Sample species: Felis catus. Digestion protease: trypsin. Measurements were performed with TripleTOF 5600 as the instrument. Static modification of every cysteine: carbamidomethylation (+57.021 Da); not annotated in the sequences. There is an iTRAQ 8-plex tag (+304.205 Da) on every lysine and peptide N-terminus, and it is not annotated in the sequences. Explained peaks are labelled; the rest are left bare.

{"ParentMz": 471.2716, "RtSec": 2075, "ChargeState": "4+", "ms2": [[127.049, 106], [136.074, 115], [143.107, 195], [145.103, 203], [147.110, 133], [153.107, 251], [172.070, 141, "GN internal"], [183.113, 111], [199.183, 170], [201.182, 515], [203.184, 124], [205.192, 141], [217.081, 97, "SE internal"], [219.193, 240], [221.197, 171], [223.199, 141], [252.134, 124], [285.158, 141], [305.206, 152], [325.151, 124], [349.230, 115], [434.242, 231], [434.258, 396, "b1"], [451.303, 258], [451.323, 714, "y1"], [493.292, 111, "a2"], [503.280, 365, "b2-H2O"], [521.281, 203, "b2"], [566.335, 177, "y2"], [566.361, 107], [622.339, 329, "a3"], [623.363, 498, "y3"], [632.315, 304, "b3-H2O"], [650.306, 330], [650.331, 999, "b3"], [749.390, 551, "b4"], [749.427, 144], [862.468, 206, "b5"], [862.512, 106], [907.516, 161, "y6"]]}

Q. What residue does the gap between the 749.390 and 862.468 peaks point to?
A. The two peaks differ by 113.078; this matches leucine or isoleucine (L/I), residue mass 113.084.

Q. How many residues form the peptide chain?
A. The peptide is 12 residues long.

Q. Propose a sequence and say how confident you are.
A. ESEVLIGNLGDK
Chance of being right: 99%
Could also be: none

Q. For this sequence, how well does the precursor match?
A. Calculation gives m/z 471.2740, hence an error of -5.1 ppm.

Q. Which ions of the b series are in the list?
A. b1, b2, b3, b4 and b5.

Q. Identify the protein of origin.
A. Exocyst complex component Sec8 (EXOC4, A0ABI7WRG9), residues 683 to 694.

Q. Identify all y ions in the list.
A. y1, y2, y3 and y6.